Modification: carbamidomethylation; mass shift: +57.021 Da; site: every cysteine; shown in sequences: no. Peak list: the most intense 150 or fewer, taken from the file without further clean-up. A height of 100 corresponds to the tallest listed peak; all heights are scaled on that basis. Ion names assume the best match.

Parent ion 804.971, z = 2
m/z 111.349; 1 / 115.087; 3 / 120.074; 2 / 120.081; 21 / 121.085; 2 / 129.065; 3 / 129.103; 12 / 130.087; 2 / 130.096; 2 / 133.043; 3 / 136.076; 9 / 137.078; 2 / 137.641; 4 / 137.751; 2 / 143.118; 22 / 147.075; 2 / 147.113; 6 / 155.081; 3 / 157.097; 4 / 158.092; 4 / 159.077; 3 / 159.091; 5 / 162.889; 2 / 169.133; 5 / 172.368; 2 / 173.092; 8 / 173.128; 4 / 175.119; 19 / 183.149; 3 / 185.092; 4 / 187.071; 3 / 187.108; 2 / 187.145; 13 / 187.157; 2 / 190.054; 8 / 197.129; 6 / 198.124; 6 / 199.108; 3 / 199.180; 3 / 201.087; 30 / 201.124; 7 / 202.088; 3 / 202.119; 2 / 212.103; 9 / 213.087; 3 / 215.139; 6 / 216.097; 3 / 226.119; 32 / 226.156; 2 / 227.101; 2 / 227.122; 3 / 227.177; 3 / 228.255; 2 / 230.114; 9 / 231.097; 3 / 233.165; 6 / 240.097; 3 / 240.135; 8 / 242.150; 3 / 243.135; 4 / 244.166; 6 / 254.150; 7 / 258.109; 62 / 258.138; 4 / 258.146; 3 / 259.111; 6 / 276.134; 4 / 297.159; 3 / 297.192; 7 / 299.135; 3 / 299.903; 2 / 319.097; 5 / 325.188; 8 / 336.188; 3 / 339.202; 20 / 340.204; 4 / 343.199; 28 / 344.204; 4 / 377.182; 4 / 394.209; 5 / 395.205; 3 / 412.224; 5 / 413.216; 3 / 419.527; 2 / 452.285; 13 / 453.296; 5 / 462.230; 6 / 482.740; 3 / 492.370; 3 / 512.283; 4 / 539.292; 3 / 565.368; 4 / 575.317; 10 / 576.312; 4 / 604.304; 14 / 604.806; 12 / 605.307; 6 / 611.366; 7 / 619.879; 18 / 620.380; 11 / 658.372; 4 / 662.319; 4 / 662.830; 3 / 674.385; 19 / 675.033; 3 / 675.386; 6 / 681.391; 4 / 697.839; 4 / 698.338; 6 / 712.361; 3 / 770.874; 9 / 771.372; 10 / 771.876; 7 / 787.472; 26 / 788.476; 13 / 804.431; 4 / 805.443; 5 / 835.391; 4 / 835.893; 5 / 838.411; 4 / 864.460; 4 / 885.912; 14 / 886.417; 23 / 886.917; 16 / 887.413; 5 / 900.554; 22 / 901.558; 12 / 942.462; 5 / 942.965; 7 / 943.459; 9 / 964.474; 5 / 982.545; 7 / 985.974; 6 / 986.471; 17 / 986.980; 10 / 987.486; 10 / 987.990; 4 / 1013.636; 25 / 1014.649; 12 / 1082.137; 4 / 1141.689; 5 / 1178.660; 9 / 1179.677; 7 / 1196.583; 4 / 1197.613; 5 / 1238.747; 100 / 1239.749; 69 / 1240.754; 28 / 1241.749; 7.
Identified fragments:
y1-NH3: 158.092
a2: 173.092
y1: 175.119
b2: 201.087
b2 13C: 202.088
a3: 230.114
b3-H2O: 240.097
b3: 258.109
b3 13C: 259.111
int(IPQ): 339.202
int(IPQ) 13C: 340.204
int(IPQL): 452.285
y4: 462.230
int(PQLLI): 565.368
y5: 575.317
y11-NH3^2: 611.366
y11^2: 619.879
y11^2 13C: 620.380
y6: 674.385
y6 13C: 675.386
y7: 787.472
y7 13C: 788.476
y8: 900.554
y8 13C: 901.558
y9: 1013.636
y10: 1141.689
y11: 1238.747
y11 13C: 1239.749
y11 13C2: 1240.754
y11 13C3: 1241.749
Best candidate: AEGIPQLLIVLTADR
Match confidence: 99%
Molecular formula: C72H125N19O22 | Explained intensity: 45% | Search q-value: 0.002 | Measured neutral mass: 1607.927 Da | Order taken from the database: A1-E2, T12-D14

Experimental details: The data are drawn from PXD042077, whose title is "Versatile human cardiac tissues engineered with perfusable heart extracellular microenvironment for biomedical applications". The sample derives from Sus scrofa domesticus. The sample: material: decellularized heart extracellular matrix hydrogel. Peptides were produced with trypsin as the protease. Spectra were acquired by HCD fragmentation; the instrument was Q Exactive HF.